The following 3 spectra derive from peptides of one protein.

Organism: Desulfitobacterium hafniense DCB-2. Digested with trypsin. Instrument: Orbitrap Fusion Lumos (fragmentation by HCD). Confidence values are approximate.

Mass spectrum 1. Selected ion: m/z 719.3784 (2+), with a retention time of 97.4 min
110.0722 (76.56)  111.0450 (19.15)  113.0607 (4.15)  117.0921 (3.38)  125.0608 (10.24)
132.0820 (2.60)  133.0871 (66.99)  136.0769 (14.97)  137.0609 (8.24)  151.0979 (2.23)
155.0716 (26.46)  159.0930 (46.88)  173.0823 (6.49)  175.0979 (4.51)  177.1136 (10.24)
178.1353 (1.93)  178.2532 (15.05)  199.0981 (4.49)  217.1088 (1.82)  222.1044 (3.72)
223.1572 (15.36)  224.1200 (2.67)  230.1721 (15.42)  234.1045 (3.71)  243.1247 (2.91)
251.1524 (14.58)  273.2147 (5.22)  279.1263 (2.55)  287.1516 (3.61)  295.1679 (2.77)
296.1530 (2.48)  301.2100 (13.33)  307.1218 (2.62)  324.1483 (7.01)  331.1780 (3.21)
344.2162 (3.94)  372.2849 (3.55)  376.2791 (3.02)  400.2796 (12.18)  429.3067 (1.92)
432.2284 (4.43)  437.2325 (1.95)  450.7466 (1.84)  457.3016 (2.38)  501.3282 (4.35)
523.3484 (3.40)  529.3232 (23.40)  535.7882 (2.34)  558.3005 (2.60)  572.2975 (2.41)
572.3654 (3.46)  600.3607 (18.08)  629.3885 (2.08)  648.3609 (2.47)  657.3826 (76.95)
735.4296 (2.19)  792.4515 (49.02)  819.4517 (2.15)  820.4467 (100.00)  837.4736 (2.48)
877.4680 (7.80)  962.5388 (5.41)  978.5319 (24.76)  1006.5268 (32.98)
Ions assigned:
- 110.07: Imm-H
- 136.08: Imm-Y
- 159.09: Imm-W
- 223.16: int HL-CO
- 230.17: whole tag
- 251.15: int HL
- 273.21: a1
- 295.17: y2
- 296.15: int WH-CO
- 301.21: b1
- 324.15: int WH
- 372.28: a2
- 400.28: b2
- 432.23: y3
- 437.23: int WHL
- 501.33: a3
- 529.32: b3
- 572.30: b8++
- 572.37: a4
- 600.36: b4
- 629.39: a5
- 657.38: b5
- 792.45: a6
- 820.45: b6
- 978.53: a7
- 1006.53: b7
Putative peptide: [TMT6plex]-AVEAGYWHLY (99%)

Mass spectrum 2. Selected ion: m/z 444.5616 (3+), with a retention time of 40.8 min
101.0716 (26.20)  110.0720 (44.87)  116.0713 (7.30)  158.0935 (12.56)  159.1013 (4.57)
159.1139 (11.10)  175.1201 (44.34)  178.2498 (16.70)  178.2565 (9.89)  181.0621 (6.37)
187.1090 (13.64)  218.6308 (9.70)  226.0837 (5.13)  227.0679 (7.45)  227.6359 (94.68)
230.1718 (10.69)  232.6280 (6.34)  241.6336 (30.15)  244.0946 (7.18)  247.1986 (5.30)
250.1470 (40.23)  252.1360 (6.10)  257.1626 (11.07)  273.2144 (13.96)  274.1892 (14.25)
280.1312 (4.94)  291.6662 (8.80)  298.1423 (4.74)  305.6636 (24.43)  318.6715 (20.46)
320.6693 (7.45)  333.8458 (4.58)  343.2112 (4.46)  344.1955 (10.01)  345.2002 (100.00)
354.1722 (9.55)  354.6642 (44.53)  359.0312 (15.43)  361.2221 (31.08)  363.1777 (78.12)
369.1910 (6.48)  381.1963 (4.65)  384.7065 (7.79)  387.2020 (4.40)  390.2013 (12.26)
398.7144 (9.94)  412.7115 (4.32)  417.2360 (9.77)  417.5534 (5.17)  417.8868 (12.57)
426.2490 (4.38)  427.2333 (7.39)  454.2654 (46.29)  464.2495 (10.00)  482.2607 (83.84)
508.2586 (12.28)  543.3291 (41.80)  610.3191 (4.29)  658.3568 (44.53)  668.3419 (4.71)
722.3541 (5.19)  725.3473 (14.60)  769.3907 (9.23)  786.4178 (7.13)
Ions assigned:
- 101.07: Imm-Q
- 110.07: Imm-H
- 158.09: y1-NH3
- 159.11: int SV-CO
- 175.12: y1
- 187.11: int SV
- 230.17: whole tag
- 232.63: b2-H2O++
- 241.63: b2++
- 244.09: int QD
- 257.16: y2-NH3
- 274.19: y2
- 305.66: b3++
- 343.21: y3-H2O
- 344.20: y3-NH3
- 345.20: b1
- 354.17: b4-H2O++
- 354.66: b4-NH3++
- 361.22: y3
- 363.18: b4++
- 412.71: b5++
- 454.27: a2
- 464.25: b2-H2O
- 482.26: b2
- 508.26: y4
- 543.33: y5-CH4SO
- 610.32: b3
- 658.36: y6-CH4SO
- 722.35: y6
- 725.35: b4
- 786.42: y7-CH4SO
Putative peptide: [TMT6plex]-DHQDVM[Oxidation]SVR (99%)

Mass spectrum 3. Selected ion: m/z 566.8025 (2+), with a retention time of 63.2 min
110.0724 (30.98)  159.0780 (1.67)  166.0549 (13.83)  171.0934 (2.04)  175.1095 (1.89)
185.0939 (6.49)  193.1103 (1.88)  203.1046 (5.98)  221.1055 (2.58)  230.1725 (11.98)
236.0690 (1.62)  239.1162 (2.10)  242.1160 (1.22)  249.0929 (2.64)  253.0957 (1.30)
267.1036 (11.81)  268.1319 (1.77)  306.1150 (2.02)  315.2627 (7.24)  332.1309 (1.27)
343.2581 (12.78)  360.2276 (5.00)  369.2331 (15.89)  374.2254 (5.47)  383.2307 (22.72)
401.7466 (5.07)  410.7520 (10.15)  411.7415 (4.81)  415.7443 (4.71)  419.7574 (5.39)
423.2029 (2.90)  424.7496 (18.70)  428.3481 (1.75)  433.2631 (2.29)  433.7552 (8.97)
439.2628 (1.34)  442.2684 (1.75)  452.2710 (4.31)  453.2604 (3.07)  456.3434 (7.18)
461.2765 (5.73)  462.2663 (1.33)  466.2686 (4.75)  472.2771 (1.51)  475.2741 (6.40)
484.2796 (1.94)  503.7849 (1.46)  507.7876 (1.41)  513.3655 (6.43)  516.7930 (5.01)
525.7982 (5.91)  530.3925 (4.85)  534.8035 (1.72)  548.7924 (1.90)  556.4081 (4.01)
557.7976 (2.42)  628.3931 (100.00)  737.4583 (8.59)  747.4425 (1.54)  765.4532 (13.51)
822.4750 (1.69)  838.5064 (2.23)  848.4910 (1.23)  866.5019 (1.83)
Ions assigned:
- 110.07: Imm-H
- 166.05: y1
- 203.10: y2-CH4SO
- 221.11: int HT-H2O
- 230.17: whole tag
- 239.12: int HT
- 249.09: y2-H2O
- 253.10: int DH
- 267.10: y2
- 315.26: a1
- 343.26: b1
- 374.23: b5-H2O++
- 383.23: b5++
- 423.20: int IGDH
- 424.75: b6-H2O++
- 428.35: a2
- 433.76: b6++
- 456.34: b2
- 475.27: b7-H2O++
- 484.28: b7++
- 513.37: b3
- 534.80: p-CH4SO++
- 557.80: p-H2O++
- 628.39: b4
- 737.46: a5
- 747.44: b5-H2O
- 765.45: b5
- 838.51: a6
- 848.49: b6-H2O
- 866.50: b6
Putative peptide: [TMT6plex]-IIGDHTTM[Oxidation] (99%)

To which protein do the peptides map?
Pyruvate:ferredoxin oxidoreductase (Dhaf_0054, B8FY18).

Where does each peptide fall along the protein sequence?
DHQDVMSVR (125-133), IIGDHTTM (438-445), AVEAGYWHLY (1094-1103).

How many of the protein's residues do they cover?
In residues: 27 of 1176, or 2%.